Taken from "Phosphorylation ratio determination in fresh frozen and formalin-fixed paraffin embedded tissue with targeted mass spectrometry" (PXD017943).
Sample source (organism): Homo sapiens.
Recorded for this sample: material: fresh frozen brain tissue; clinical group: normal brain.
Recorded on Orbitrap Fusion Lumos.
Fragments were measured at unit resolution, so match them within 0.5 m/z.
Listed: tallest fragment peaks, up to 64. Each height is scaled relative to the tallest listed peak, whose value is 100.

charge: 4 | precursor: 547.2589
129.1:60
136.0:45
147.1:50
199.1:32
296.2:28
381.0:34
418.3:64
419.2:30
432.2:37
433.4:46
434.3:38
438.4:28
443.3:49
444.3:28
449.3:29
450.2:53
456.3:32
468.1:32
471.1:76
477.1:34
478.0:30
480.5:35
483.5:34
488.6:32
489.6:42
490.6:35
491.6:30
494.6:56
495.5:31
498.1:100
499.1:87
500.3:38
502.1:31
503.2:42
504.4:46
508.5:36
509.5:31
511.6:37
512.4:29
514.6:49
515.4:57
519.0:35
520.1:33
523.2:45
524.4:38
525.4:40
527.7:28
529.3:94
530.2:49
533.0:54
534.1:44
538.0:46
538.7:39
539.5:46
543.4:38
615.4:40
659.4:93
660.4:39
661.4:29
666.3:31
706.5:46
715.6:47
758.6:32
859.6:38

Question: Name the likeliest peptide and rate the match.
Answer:
1) ASHEHEDKS(+79.97)PETVLQSAIK: strong
2) AS(+79.97)HEHEDKSPETVLQSAIK: very weak

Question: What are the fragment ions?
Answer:
* 147.1 = y_1
* 418.3 = y_4
* 659.4 = y_6
* 758.6 = y_7
* 859.6 = y_8
* 494.6 = y_9++
* 543.4 = y_10++
* 296.2 = b_3
* 615.4 = b_11-H3PO4++
* 523.2 = prec-H3PO4++++
* 660.4 = y_6 isotope

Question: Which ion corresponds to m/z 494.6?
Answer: m/z: 494.6 | Ion: y_9++ | Description: the last 9 residues (ETVLQSAIK), charge 2+